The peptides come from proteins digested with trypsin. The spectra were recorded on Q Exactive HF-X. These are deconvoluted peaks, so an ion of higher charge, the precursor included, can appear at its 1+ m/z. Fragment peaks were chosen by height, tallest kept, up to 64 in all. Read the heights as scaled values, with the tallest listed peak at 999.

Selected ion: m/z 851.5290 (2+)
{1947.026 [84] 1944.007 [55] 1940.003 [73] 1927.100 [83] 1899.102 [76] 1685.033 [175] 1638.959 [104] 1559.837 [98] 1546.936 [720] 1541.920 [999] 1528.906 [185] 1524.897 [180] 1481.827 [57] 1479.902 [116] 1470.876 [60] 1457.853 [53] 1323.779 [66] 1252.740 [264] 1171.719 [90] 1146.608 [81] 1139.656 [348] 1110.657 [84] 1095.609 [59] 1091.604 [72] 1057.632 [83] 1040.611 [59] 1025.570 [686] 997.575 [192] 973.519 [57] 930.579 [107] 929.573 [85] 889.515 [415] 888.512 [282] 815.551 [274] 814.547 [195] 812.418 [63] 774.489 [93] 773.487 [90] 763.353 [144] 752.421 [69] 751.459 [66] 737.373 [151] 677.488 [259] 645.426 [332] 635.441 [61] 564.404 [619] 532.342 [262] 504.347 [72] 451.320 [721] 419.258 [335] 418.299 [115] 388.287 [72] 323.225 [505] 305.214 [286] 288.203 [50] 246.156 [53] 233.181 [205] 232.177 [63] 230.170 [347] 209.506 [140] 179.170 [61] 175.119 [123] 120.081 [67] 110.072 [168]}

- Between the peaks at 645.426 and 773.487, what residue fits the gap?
  The gap amounts to 128.061; the matching residue is glutamine (Q) at residue mass 128.059.

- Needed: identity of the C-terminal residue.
  Residue: lysine (K).

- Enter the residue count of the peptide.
  A total of 9 residues.

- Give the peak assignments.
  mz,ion
451.32,y1 +K[TMTpro]
564.40,y2 +I
677.49,y3 +I
814.55,y4 +H
929.57,y5 +D
1057.63,y6 +Q
419.26,b1 +[TMTpro]-N
532.34,b2 +L
645.43,b3 +L
773.49,b4 +Q
888.51,b5 +D
1025.57,b6 +H
1040.61,y6-NH3
504.35,a2
997.58,a6
110.07,immonium H
305.21,tag ion

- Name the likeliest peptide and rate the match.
  * [TMTpro]-NLLQDHIIK[TMTpro] 99%